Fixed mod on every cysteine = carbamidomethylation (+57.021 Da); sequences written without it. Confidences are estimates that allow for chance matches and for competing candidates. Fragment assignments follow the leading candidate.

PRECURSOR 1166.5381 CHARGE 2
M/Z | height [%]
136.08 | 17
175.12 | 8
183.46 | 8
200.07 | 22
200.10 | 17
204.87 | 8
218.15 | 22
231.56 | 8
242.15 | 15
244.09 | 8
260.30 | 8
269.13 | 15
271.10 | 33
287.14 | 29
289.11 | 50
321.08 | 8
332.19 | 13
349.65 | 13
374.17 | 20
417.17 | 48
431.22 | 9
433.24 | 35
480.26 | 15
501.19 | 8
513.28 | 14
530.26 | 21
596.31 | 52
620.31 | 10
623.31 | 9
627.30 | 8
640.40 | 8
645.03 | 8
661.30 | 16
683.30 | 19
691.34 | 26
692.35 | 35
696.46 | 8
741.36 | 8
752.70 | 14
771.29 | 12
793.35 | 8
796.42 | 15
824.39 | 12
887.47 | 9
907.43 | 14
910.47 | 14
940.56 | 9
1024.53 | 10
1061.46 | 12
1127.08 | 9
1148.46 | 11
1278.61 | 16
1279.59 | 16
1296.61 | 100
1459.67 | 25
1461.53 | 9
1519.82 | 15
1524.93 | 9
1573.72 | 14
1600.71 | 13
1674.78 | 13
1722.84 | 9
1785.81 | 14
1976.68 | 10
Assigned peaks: y12+ (1296.61) | y5+ (596.31) | b3+ (289.11) | b4+ (417.17) | y4+ (433.24) | b3-H2O+ (271.10) | internal SAQ (287.14) | y13+ (1459.67) | b2-H2O+ (200.07) | y2+ (218.15) | b5+ (530.26) | immonium Y (136.08) | internal AQ (200.10) | y12-H2O+ (1278.61) | y12-NH3+ (1279.59) | internal QL (242.15) | internal SAQ-H2O (269.13) | y7+ (796.42) | y8+ (910.47) | y14+ (1573.72) | y16-NH3+ (1785.81) | y15+ (1674.78) | y3+ (332.19) | internal PSSDN (501.19) | b7-H2O+ (741.36)
Candidate: [Carbamyl]-SSAQLQTNYPSSDNSLYTNAK - 99%
Modified residues: carbamylation on the N-terminus
Monoisotopic mass: 2331.0615 Da
Error: +0.1 ppm
Matched intensity: 58%
Protein: Protein max (MAX, P61244)
Neutral mass: 2331.062 Da
Residues whose order the peaks leave open: S1-A3, P10-D13, S15-L16, A20-K21

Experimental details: The sample was sourced from Homo sapiens. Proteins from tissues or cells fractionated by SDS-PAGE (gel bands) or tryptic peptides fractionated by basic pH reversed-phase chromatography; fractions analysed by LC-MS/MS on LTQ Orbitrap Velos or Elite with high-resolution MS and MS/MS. Experimental condition: clinical group: histologically normal; time: adult; material: CD4+ T cells; extract: basic reversed-phase peptide fractionation; method: basic reversed-phase fractionation, LTQ Orbitrap Elite; fraction: 16. Peptides were generated by digestion with trypsin. Fragmentation: HCD.